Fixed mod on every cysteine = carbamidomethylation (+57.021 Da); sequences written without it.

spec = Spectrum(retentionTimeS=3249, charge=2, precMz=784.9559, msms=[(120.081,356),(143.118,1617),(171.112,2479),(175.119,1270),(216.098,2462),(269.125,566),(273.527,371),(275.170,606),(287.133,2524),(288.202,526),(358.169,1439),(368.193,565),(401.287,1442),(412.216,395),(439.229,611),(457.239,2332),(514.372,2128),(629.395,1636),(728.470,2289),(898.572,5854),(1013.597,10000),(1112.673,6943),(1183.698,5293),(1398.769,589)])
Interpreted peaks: 175.119 y(1) +R, 288.202 y(2) +I, 401.287 y(3) +I, 514.372 y(4) +I, 629.395 y(5) +D, 728.470 y(6) +V, 898.572 y(8) +GL, 1013.597 y(9) +D, 1112.673 y(10) +V, 1183.698 y(11) +A, 1398.769 y(13) +SQ, 171.112 b(2) +VA, 457.239 b(5) +SQA, 368.193 b(4)-H2O, 439.229 b(5)-H2O, 143.118 a(2), 216.098 internal-SQ, 269.125 internal-ASQ-H2O, 287.133 internal-ASQ, 358.169 internal-ASQA
Sequence: VASQAVDGLVDIIIR
Estimated confidence: 99%
Modified residues: none | Molecular formula: C69H121N19O22 | Bonds covered: 11 of 14 | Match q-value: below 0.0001 | Protein: DNA-binding protein HU-beta (RAM_08700, A0A9R0U776) | Position in protein: 20-34 | Order taken from the database: V1-A2, S3-Q4, G8-L9

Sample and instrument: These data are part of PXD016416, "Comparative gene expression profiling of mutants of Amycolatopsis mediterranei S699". The sample is from Amycolatopsis mediterranei S699. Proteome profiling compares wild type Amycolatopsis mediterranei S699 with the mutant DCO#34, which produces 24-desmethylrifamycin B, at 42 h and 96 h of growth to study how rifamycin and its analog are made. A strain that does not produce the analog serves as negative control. Conditions of this sample: material: cells. The protease used was trypsin. MS used: Q Exactive.